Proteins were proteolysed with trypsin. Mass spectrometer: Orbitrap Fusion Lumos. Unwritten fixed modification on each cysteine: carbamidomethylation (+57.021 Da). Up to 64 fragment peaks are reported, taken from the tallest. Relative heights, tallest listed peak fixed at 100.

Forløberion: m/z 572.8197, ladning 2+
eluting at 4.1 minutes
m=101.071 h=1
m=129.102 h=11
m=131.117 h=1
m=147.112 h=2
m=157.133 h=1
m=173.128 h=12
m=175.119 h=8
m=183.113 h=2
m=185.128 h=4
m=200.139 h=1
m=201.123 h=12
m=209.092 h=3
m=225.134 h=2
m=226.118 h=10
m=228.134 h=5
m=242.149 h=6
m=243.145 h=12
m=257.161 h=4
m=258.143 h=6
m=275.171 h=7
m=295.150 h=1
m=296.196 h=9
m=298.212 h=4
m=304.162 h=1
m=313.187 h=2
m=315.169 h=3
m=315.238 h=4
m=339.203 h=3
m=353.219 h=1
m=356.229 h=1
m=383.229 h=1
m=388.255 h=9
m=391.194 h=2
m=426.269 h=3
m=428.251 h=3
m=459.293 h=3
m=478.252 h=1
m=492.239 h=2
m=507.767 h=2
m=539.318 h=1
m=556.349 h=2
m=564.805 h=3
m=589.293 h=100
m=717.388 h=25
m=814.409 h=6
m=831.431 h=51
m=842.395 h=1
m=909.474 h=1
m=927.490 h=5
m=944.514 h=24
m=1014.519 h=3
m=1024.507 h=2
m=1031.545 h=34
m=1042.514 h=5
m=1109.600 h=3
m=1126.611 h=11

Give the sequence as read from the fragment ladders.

Charge 2+ and m/z 572.8197 put the neutral mass of the precursor at 1143.625 Da.

y series, read from the C-terminus, beginning at water plus a proton (19.018):
y1 175.119: +156.101 = R
y2 304.162: +129.043 = E
y3 391.194: +87.032 = S
y4 492.239: +101.045 = T
y5 589.293: +97.054 = P
y6 717.388: +128.095 = K
y7 831.431: +114.043 = N
y8 944.514: +113.083 = L/I
y9 1031.545: +87.031 = S
Remainder from the last y ion to MH+: 113.09 = L/I

b-ion ladder, read starting at the N-terminus, from a single proton (1.007):
b2 201.123: +200.116 = a gap (could be L/I + S, or T + V, in either order)
b4 428.251: +227.128 = a gap (could be A + R, or L/I + N, or Q + V, in either order)
b5 556.349: +128.098 = K

The peptide assignment is LSINKPTSER, for which the calculated mass is 1143.625 Da. The masses do not tell L from I, so that choice is not read from the ladders.

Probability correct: 0.99
Assigned peaks: 175.119: y1, 304.162: y2, 391.194: y3, 492.239: y4, 589.293: y5, 295.150: y5 2+, 717.388: y6, 831.431: y7, 944.514: y8, 1031.545: y9, 201.123: b2, 428.251: b4, 556.349: b5, 814.409: y7-NH3, 927.490: y8-NH3, 1014.519: y9-NH3, 507.767: y9-NH3 2+, 183.113: b2-H2O, 296.196: b3-H2O, 539.318: b5-NH3, 173.128: a2, 200.139: internal IN-CO, 228.134: internal IN, 243.145: internal NK, 356.229: internal INK